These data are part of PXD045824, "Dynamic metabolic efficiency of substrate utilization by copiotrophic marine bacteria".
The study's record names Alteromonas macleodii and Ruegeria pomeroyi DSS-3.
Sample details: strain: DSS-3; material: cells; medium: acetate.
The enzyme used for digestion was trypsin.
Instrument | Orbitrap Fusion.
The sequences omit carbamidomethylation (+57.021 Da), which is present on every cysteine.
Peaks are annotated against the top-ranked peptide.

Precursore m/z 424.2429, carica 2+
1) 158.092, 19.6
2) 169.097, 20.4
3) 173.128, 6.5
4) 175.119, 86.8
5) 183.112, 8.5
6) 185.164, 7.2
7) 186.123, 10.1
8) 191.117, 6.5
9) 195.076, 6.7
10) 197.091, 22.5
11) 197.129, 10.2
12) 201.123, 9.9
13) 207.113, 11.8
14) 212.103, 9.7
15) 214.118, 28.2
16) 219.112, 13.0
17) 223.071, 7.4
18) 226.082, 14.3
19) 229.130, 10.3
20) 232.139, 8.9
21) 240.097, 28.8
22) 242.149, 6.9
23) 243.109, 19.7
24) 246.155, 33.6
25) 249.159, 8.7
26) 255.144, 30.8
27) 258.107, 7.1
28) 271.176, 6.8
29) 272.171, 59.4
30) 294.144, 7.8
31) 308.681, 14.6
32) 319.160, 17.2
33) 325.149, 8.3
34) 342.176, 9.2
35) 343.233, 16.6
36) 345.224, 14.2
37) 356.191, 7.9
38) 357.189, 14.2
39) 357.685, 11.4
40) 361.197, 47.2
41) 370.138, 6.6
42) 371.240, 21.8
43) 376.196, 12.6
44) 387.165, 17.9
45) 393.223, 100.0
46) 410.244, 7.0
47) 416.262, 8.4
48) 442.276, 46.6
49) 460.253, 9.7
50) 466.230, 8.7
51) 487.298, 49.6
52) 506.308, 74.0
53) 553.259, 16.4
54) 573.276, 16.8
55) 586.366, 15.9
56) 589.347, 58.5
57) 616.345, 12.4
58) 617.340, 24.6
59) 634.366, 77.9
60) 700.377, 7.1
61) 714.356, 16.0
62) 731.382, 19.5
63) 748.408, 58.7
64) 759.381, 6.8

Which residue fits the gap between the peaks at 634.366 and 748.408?
For a gap of 114.042, the match is asparagine (N), with residue mass 114.043.

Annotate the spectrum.
y1 (175.119); y2 (246.155); y3 (393.223); y4 (506.308); y5 (634.366); y6 (748.408); b2 (214.118); b3 (342.176); y1-NH3 (158.092); y2-NH3 (229.130); y3-NH3 (376.196); y5-NH3 (617.340); y6-NH3 (731.382); b2-NH3 (197.091); b3-NH3 (325.149); a2 (186.123); int. FA-CO (191.117); int. FA (219.112); int. QL (242.149); int. NQ (243.109); int. NQL (356.191); int. QLFA (460.253)

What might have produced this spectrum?
1. VNQLFAR (prob. 99%)

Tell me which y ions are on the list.
y1, y2, y3, y4, y5 and y6.

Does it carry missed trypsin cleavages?
There are none.